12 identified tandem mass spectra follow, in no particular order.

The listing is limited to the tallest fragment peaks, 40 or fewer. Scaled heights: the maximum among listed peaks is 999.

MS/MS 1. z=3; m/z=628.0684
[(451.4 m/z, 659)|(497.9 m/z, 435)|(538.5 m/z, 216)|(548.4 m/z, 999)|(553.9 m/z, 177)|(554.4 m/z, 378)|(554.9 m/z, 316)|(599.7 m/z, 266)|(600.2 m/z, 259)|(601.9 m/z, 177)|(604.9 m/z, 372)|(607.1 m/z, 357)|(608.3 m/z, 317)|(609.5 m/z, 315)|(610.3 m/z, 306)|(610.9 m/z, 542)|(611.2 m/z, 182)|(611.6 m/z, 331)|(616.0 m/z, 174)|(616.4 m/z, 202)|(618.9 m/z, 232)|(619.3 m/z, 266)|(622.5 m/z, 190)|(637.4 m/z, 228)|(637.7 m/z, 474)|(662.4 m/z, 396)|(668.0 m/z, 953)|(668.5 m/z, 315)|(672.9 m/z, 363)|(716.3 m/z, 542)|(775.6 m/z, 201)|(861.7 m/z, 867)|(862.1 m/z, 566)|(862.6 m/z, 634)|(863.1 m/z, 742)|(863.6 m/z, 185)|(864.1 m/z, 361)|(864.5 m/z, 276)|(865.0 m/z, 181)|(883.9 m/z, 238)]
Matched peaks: y1 +K[TMTpro] (451.4), y2 +P (548.4), y3 +N (662.4), y4 +I (775.6), b4 2+ (497.9), b5 2+ +I (554.4), b6 2+ +I (610.9), b7 2+ +N (668.0), precursor-H2O 3+ (622.5)
Leading candidate: [TMTpro]-K[TMTpro]GAEIINPK[TMTpro]
Confidence: very high
Mass error: -1.9 ppm

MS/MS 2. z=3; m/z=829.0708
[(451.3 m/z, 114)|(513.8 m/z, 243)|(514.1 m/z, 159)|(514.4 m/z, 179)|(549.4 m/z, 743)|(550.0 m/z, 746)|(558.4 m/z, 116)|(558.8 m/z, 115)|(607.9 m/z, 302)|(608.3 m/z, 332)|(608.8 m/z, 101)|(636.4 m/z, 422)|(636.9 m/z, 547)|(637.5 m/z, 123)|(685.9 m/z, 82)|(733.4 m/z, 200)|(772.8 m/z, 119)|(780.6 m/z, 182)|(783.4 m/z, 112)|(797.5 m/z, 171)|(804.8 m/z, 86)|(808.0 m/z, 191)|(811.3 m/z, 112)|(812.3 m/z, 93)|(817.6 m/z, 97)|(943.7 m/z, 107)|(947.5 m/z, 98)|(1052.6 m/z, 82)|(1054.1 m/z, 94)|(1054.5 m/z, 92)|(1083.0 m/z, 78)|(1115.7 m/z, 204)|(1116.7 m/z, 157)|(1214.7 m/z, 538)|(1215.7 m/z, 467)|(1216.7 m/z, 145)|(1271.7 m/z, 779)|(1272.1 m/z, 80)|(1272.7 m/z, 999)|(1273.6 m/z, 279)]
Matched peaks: y5 (636.4), y6 +F (783.4), y10 (1271.7), y11 2+ +V (685.9), b4 (780.6), b7 +YTA (1115.7), b7 2+ (558.4), b8 +V (1214.7), b8 2+ (607.9), b16 2+ (1083.0), b7 isotope (1116.7), b8 isotope (1215.7)
Leading candidate: [TMTpro]-VFNDYTAVPDLYFENAM[Oxidation]R
Confidence: high
Mass error: -2.0 ppm

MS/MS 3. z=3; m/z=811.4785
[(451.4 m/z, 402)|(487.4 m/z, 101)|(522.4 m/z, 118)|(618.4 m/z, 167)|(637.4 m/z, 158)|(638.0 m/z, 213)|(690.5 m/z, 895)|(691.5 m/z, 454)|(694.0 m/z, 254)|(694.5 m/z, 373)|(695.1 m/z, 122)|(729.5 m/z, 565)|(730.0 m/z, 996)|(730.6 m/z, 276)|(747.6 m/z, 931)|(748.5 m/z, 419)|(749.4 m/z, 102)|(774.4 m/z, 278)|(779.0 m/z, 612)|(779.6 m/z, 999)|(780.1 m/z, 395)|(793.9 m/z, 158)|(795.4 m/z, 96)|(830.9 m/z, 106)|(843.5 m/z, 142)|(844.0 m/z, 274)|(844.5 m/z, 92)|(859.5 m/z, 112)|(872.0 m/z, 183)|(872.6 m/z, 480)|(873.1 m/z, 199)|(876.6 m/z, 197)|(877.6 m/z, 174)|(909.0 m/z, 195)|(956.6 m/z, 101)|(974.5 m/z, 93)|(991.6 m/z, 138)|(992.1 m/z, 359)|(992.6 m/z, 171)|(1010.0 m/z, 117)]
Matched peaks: y1 +K[TMTpro] (451.4), y2 +A (522.4), y4 +PA (690.5), y5 +G (747.6), y6 +E (876.6), b13 2+ (779.0), b14 2+ +E (843.5), b15 2+ +G (872.0), b18 2+ +PAA (991.6), y6-NH3 (859.5), b3-H2O (618.4), b12 2+ or y5-H2O (729.5), y4 isotope (691.5), y5 isotope (748.5)
Leading candidate: [TMTpro]-TTEPGVTGLLLAVEGPAAK[TMTpro]
Confidence: high
Mass error: -1.9 ppm

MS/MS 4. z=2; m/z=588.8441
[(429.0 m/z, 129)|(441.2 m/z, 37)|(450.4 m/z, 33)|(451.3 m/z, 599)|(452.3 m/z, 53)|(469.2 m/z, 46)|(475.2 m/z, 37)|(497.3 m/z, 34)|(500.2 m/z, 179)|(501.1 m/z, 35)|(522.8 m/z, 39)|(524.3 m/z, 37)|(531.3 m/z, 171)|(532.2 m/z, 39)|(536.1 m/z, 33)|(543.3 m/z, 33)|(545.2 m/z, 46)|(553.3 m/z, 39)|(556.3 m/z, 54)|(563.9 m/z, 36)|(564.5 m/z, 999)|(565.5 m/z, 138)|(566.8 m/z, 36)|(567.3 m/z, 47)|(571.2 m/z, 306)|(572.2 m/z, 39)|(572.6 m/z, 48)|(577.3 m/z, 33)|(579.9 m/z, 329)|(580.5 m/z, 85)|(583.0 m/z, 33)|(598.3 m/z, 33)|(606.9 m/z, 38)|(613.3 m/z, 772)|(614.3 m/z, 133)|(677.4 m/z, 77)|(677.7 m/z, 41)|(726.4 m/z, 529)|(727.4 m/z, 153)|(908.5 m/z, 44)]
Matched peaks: y1 +K[TMTpro] (451.3), y2 +L (564.5), y3 +I (677.4), b5 (500.2), b6 +I (613.3), b7 +L (726.4), precursor-H2O 2+ (579.9), y1 isotope (452.3), b5 isotope (501.1), y2 isotope (565.5), b6 isotope (614.3), b7 isotope (727.4)
Leading candidate: [Acetyl]-AEEGAILK[TMTpro]
Confidence: high
Mass error: +1.2 ppm

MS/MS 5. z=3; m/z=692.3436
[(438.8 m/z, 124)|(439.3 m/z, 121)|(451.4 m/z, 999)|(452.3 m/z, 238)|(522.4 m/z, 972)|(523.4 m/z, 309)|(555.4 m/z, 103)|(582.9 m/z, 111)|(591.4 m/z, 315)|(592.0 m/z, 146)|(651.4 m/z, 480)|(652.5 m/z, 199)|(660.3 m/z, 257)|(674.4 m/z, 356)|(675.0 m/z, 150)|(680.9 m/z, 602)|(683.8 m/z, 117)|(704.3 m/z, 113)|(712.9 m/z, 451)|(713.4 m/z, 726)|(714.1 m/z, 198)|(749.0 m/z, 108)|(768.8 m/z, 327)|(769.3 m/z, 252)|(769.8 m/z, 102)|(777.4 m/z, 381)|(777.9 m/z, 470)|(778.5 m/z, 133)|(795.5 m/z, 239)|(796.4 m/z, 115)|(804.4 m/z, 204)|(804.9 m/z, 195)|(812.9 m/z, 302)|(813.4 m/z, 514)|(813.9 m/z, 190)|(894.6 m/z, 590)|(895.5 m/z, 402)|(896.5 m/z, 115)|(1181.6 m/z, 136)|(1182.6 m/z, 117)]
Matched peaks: y1 +K[TMTpro] (451.4), y2 +A (522.4), y3 +E (651.4), b5 (795.5), b11 2+ (712.9), b12 2+ +E (777.4), b13 2+ +A (812.9), y8 2+ or b9 2+ (591.4), y5 or b6 (894.6), y8 or b9 (1181.6), y1 isotope (452.3), y2 isotope (523.4), y3 isotope (652.5), b5 isotope (796.4)
Leading candidate: [TMTpro]-ATC[Carbamidomethyl]GTVGDDNEEAK[TMTpro]
Confidence: high
Mass error: -2.1 ppm

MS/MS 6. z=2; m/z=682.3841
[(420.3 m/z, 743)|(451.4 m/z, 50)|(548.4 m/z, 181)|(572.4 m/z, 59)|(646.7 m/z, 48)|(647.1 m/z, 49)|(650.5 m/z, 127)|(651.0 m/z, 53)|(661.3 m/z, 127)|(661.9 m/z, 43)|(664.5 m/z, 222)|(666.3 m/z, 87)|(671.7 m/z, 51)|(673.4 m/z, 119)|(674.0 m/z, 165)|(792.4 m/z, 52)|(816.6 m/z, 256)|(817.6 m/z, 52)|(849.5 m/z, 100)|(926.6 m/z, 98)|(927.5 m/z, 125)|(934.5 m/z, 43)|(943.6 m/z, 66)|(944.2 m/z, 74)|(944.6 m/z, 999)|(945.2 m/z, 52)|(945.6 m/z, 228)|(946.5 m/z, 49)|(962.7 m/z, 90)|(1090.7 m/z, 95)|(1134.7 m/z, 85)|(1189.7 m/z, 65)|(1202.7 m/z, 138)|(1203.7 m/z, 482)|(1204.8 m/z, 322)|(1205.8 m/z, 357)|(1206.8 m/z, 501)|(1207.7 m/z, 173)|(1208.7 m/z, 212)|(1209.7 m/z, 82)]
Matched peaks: y5 (572.4), y7 +PF (816.6), y8 +Q (944.6), b1 +[TMTpro]-D (420.3), b2 +Q (548.4), b4 +PF (792.4), b5 +G (849.5), b6 +I (962.7), b7 +Q (1090.7), b8 +V (1189.7), y8-H2O (926.6), y8-NH3 (927.5), a6 (934.5), precursor-H2O 2+ (673.4), y7 isotope (817.6)
Leading candidate: [TMTpro]-DQPFGIQVR
Confidence: very high
Mass error: -3.2 ppm

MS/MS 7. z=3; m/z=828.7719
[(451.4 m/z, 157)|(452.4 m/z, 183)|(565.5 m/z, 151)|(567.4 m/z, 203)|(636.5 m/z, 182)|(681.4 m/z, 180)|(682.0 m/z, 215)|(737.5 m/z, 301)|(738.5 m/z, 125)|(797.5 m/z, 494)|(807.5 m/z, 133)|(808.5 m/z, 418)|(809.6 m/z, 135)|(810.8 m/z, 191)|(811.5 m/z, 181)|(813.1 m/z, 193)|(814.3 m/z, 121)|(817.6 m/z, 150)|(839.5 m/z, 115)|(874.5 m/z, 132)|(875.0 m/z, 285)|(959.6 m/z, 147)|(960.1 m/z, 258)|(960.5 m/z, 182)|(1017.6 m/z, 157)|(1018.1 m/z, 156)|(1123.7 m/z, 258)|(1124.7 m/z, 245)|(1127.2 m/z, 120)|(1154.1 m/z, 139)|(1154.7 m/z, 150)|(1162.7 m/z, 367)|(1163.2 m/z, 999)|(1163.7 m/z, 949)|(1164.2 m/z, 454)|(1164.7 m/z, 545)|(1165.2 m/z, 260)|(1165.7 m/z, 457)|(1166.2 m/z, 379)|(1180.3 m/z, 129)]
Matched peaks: y1 +K[TMTpro] (451.4), y2 +N (565.5), y3 +A (636.5), y4 +T (737.5), y5 +A (808.5), b1 +[TMTpro]-F (452.4), b14 2+ (874.5), b16 2+ +TA (960.5), b5-H2O (807.5), y4 isotope (738.5), y5 isotope (809.6)
Leading candidate: [TMTpro]-FTGSQPFGQGVEHATANK[TMTpro]
Confidence: high
Mass error: -4.6 ppm

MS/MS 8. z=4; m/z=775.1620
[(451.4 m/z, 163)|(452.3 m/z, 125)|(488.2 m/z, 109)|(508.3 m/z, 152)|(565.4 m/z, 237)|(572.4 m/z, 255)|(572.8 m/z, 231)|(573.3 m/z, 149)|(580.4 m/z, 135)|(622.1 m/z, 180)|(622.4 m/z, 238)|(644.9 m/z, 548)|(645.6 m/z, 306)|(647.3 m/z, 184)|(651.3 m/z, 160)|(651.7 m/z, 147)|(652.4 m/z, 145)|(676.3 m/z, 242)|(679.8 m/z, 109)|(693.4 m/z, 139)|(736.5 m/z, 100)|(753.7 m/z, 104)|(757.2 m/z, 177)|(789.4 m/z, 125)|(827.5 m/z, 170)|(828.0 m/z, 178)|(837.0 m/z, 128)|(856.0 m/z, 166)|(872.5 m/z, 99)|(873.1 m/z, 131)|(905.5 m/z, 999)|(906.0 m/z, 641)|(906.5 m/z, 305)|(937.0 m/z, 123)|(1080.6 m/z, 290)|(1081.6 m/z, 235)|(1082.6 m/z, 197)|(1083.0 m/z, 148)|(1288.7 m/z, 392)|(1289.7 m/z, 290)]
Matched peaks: y4 (508.3), y5 +G (565.4), y6 +Q (693.4), y12 (1288.7), y12 2+ (644.9), b4 (676.3), b5 +I (789.4), b10 2+ (827.5), b11 2+ +G (856.0), b12 2+ +V (905.5), b16 2+ (1083.0), y12 isotope (1289.7)
Leading candidate: [TMTpro]-NAGEIGEMK[TMTpro]DGVPEGAQLQGPVHR
Confidence: high
Mass error: -2.7 ppm

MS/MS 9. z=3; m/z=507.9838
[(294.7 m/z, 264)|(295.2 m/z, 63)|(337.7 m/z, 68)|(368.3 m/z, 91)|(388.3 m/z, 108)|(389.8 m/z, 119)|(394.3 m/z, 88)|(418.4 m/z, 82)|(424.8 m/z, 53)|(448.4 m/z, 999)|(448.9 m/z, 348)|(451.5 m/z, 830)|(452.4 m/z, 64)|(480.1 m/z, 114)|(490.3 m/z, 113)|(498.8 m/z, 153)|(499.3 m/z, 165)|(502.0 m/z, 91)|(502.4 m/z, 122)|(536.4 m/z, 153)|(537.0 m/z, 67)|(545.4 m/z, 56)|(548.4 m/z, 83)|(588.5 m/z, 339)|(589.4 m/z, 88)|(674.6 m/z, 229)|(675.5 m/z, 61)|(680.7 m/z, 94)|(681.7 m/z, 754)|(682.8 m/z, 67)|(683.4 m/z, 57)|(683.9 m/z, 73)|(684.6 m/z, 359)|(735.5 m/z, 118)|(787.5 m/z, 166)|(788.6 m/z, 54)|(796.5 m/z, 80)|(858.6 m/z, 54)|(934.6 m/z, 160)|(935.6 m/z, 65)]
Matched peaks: y1 +K[TMTpro] (451.5), y2 +H (588.5), y2 2+ (294.7), y3 +F (735.5), y3 2+ (368.3), y4 2+ +L (424.8), b1 +[TMTpro]-I (418.4), b3 +QQ (674.6), b4 +L (787.5), b4 2+ (394.3), b5 +F (934.6), b6 2+ +H (536.4), precursor-H2O 3+ (502.4), y1 isotope (452.4), y2 isotope (589.4), b3 isotope (675.5), b4 isotope (788.6), b5 isotope (935.6)
Leading candidate: [TMTpro]-IQQLFHK[TMTpro]
Confidence: very high
Mass error: -1.9 ppm

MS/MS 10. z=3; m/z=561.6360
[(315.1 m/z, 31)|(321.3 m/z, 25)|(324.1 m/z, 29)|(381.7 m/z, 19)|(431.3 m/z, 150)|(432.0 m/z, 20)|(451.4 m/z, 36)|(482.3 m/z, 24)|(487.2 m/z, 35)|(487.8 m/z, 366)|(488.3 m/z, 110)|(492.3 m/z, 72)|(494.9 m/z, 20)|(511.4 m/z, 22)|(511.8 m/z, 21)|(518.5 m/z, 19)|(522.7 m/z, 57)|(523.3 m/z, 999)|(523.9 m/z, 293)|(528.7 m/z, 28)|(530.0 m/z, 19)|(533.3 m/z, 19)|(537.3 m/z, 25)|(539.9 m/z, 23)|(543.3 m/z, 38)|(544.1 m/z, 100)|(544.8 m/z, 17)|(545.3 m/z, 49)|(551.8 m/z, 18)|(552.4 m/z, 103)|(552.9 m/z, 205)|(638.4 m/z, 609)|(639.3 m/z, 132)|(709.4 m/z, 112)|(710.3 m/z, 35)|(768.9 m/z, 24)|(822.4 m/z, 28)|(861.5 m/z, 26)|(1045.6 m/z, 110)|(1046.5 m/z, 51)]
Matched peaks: y3 +PAQ (315.1), y6 +PPE (638.4), y7 +A (709.4), y8 +L (822.4), b6 (861.5), b6 2+ (431.3), b7 2+ +L (487.8), b8 +A (1045.6), b8 2+ (523.3), b13 2+ (768.9), y11-H2O 2+ (552.4), y6 isotope (639.3), y7 isotope (710.3), b8 isotope (1046.5)
Leading candidate: [TMTpro]-ADAEAVLAPPEPAQ
Confidence: high
Mass error: +0.8 ppm

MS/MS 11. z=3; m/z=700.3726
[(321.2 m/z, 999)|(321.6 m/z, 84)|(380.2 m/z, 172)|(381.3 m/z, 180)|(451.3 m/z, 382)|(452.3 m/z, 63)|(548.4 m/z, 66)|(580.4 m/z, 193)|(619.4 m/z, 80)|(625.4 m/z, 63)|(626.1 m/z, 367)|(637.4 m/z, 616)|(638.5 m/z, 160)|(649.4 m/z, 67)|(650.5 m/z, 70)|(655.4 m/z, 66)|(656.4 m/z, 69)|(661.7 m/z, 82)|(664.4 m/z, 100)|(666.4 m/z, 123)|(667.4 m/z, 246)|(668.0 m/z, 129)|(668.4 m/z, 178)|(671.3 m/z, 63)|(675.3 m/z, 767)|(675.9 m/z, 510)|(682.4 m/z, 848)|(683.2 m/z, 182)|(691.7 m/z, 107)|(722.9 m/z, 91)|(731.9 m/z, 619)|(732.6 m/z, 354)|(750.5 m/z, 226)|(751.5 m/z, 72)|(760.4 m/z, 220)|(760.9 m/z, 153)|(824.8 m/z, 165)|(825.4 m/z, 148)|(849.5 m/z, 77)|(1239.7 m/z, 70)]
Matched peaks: y1 +K[TMTpro] (451.3), y2 +E (580.4), y3 +G (637.4), y4 +L (750.5), b4 (649.4), b12 2+ (675.3), b13 2+ +L (731.9), b14 2+ +G (760.4), y3-H2O (619.4), b12-H2O 2+ (666.4), b13-H2O 2+ (722.9), y10 2+ or b11 2+ (626.1), y1 isotope (452.3), y3 isotope (638.5)
Leading candidate: [TMTpro]-ETGGAEGTGDAVLGEK[TMTpro]
Confidence: high
Mass error: -3.8 ppm

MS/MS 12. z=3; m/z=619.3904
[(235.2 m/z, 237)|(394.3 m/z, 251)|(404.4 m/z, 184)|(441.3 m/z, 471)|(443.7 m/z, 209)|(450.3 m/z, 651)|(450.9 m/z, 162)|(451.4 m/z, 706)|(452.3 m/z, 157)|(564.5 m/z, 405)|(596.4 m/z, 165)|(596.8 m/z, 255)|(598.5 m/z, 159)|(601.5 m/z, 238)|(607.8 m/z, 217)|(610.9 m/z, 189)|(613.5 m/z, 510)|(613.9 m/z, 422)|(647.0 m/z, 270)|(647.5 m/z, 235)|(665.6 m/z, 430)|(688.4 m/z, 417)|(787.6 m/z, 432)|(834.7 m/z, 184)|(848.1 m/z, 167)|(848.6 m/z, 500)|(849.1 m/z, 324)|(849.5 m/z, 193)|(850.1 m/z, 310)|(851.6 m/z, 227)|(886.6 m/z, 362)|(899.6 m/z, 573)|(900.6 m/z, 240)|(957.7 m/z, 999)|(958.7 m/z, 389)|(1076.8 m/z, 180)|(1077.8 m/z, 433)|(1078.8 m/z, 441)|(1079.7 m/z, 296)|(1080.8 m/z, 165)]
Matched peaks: y1 +K[TMTpro] (451.4), y2 +L (564.5), y3 +T (665.6), y5 +PH (899.6), b4 (688.4), b5 +V (787.6), b5 2+ (394.3), b6 +V (886.6), b6 2+ (443.7), b7 +A (957.7), b9 2+ +PH (596.8), b10 2+ +T (647.0), precursor-H2O 3+ (613.5), y1 isotope (452.3), y5 isotope (900.6), b7 isotope (958.7)
Leading candidate: [TMTpro]-NLGVVVAPHTLK[TMTpro]
Confidence: very high
Mass error: -2.5 ppm

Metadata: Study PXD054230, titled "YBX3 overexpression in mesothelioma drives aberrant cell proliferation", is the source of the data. Material from Homo sapiens was analysed. The study examines changes in RNA-binding proteins in malignant pleural mesothelioma using orthogonal organic phase separation (OOPS). Interfaces (RNA-bound proteins) and inputs (total proteome) of three patient-derived mesothelioma cell lines and healthy primary control cells grown under standard conditions were TMT-multiplexed and analysed, with each deposited result covering all cell lines. The digesting enzyme was trypsin. Precursors were fragmented using CID; instrument: Orbitrap Fusion Lumos. Fragments were measured at unit resolution, so match them within 0.5 m/z.